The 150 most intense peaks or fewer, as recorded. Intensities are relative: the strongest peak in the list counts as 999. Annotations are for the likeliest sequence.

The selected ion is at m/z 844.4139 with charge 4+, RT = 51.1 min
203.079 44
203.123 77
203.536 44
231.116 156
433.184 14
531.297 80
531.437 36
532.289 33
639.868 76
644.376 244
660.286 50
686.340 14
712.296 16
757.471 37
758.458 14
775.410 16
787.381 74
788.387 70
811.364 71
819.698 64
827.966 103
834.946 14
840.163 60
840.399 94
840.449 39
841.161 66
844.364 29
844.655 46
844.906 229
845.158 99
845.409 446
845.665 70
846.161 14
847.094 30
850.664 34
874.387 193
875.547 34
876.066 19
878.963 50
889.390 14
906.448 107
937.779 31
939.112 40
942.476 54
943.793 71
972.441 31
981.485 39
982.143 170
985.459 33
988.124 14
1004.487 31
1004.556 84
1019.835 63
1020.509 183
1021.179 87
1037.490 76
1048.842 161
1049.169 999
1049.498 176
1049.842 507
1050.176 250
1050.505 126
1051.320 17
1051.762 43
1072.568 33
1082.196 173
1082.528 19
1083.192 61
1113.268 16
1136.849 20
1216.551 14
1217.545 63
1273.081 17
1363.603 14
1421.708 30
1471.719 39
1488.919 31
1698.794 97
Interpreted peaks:
531.297 y4
644.376 y5 +L
757.471 y6 +L
1072.568 y8 +EW
1421.708 y11 +GYE
775.410 y12++ +K
943.793 y23+++
1471.719 y24++ +I
981.485 y24+++
1019.835 y25+++ +D
1048.842 y26+++ +S
231.116 b2 +MV
433.184 b4 +SD
1216.551 b21++
811.364 b21+++
972.441 b9-H2O
203.123 a2
840.163 precursor-NH3++++
Hits:
* MVSDINSGWQHLEQAEKGYEEWLLNEIR 90%
Mods: none; Precursor error: +6.7 ppm; Intensity explained: 18%; Bonds covered: 11 of 27; Order not fixed by the main ion series: M1-V2, N6-E16, G18-E20, N25-R28

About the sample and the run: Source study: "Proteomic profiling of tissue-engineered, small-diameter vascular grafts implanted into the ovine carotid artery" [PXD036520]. Organism(s): Ovis aries. Enzyme used for proteolysis: trypsin. Source instrument: timsTOF Pro.